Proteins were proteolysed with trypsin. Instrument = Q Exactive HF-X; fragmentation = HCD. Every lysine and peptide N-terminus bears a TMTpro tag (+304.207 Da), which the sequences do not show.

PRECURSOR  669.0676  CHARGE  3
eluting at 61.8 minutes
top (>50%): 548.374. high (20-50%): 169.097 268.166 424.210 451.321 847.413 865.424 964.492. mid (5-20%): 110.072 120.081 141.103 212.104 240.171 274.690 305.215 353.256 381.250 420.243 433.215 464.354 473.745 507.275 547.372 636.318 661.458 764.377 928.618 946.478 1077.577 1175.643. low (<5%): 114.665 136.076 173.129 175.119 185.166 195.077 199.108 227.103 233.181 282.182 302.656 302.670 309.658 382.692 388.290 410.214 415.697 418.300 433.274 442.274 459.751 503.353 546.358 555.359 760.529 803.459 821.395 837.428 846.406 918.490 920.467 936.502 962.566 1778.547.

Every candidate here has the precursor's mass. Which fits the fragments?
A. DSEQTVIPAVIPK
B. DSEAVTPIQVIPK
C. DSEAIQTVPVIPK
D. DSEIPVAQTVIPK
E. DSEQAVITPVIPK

A
Matched b and y ions per candidate: 13 for A, 8 for B, 8 for C, 8 for D and 9 for E.

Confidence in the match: firm, 99%
Peaks accounted for: y2 at 548.37; int PAV at 268.17; int PA at 169.10; b5-18 at 847.41; b5 at 865.42; b6 at 964.49; y1 at 451.32; b3 at 636.32; b4 at 764.38; b7 at 1077.58; y3 at 661.46; b6-18 at 946.48; int PA-28 at 141.10; y2^2+ at 274.69; y6 at 928.62; b1 at 420.24; tag ion at 305.22; b2 at 507.28; int VIPA at 381.25; int IPA at 282.18; a6 at 936.50; a5 at 837.43; y4 at 760.53